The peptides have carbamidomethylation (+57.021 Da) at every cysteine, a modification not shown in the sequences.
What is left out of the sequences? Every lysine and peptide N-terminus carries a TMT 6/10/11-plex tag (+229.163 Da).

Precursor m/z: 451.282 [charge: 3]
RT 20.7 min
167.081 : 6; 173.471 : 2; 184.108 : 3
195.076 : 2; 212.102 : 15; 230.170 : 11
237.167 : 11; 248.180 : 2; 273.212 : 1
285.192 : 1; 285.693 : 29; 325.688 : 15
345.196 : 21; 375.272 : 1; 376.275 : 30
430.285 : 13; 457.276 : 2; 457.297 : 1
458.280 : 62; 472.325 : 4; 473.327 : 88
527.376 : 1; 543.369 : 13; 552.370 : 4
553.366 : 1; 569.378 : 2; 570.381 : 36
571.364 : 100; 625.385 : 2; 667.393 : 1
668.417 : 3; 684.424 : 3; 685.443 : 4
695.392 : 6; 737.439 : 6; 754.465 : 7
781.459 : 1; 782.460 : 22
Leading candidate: DLLPNPPK
Match confidence: 0.99
Mods: only the fixed ones; Molecular formula: C57[13C]8H108N12[15N]2O16; Calculated mass: 1350.8277 Da; Explained intensity: 89%; Backbone bonds with an ion: 7 of 7; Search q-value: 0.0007; Observed mass: 1350.824 Da
Ions assigned: 184.11 int. PN-CO; 212.10 int. PN; 230.17 whole tag; 237.17 y2 2+; 285.69 y3 2+; 345.20 b1; 376.28 y1; 430.29 a2; 458.28 b2; 473.33 y2; 543.37 a3; 552.37 y3-H2O; 570.38 y3; 571.36 b3; 667.39 y4-NH3; 668.42 b4; 684.42 y4; 754.47 a5; 782.46 b5

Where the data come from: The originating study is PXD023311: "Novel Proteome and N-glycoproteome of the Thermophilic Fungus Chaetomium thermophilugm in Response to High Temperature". The sample was sourced from Thermochaetoides thermophila. Sample conditions: strain: CGMCC 3.17990; material: mycelium; medium: CCM medium; time: 3 days growth; temperature: 30, 50 and 55 °C mixed in one TMT set; fraction: 9. The digesting enzyme was trypsin. Instrument: Q Exactive Plus; fragmentation: HCD.